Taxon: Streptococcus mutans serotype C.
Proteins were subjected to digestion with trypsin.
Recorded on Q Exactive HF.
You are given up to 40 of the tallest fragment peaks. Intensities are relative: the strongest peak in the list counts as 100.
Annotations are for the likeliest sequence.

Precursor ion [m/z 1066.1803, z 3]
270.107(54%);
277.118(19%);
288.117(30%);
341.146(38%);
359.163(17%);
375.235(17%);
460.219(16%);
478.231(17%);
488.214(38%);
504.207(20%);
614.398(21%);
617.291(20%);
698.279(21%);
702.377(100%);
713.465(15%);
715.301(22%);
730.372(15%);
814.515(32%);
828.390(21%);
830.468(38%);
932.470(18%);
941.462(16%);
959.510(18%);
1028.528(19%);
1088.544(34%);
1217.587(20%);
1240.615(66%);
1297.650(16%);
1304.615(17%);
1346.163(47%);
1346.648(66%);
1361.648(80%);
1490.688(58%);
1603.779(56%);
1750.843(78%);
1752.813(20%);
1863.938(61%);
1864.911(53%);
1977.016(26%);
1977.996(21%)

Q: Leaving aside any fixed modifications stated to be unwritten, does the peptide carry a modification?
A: No reportable modification.

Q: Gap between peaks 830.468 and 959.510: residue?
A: The spacing of 129.042 matches glutamate (E), whose residue mass is 129.043.

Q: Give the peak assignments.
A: 702.377 y6 | 1361.648 y12 | 1750.843 y15 | 1240.615 y21++ | 1863.938 y16 | 1490.688 y13 | 1603.779 y14 | 270.107 b3-H2O | 1346.163 y23++ | 488.214 b5-H2O | 830.468 y7 | 341.146 int(NPE) | 1088.544 y9 | 288.117 b3 | 1977.016 y17 | 715.301 int(PNPENY) | 504.207 int(PENY) | 617.291 int(PENYI) | 1217.587 y10 | 277.118 int(EF) | 932.470 y16++ | 959.510 y8 | 1304.615 y11 | 375.235 y3 | 1297.650 y22++ | 730.372 int(PENYIL)

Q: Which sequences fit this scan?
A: GTEFAPNPENYILFLEGSEEEKPTEISR, almost certain, 99%

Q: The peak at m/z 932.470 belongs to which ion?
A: m/z 932.470 represents y16++, namely the last 16 residues (LFLEGSEEEKPTEISR), charge 2+.

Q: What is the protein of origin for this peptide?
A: LD-carboxypeptidase (IGS65_006985, A0AAX1K178), residues 210 to 237.